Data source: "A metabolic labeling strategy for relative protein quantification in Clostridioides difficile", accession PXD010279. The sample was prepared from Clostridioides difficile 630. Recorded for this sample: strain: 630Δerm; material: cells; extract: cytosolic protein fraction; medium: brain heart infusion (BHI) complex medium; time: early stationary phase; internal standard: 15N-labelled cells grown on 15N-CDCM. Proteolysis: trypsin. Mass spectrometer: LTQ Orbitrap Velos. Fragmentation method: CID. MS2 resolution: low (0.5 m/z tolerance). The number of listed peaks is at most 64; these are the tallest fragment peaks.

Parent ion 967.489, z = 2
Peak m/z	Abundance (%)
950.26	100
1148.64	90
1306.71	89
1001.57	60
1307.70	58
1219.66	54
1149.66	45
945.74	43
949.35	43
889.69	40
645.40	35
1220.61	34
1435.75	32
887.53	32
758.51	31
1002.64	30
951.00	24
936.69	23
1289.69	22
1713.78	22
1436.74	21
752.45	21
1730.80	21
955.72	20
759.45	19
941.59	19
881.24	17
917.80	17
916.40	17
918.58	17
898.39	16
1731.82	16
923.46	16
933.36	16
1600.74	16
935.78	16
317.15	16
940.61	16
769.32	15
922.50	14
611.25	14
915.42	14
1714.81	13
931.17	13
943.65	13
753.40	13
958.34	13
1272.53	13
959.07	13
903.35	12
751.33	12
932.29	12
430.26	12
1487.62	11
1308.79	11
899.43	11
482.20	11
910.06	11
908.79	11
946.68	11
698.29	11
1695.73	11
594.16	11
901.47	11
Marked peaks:
y_10	1148.64
y_12	1306.71
y_9	1001.57
y_12 M+1	1307.70
y_11	1219.66
y_10 M+1	1149.66
y_17 2+	889.69
y_6	645.40
y_11 M+1	1220.61
y_13	1435.75
y_8	887.53
y_7	758.51
y_9 M+1	1002.64
y_12-NH3 or b_13	1289.69
b_17-NH3	1713.78
y_13 M+1	1436.74
b_17	1730.80
y_7 M+1	759.45
b_10-NH3	916.40
b_17 M+1	1731.82
b_10	933.36
b_16-NH3	1600.74
y_3	317.15
b_9-NH3	769.32
b_7-NH3	611.25
b_10-H2O	915.42
b_17-NH3 M+1	1714.81
precursor-H2O 2+	958.34
b_13-NH3	1272.53
y_4	430.26
b_15-NH3	1487.62
b_6-NH3	482.20
b_8-NH3	698.29
Ranking: {"VGGNGNESAFNELNTLLGK": "99%"}
Calculated monoisotopic mass: 1932.9541 Da | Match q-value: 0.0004 | Protein's organism: Clostridioides difficile | Precursor neutral mass: 1932.963 Da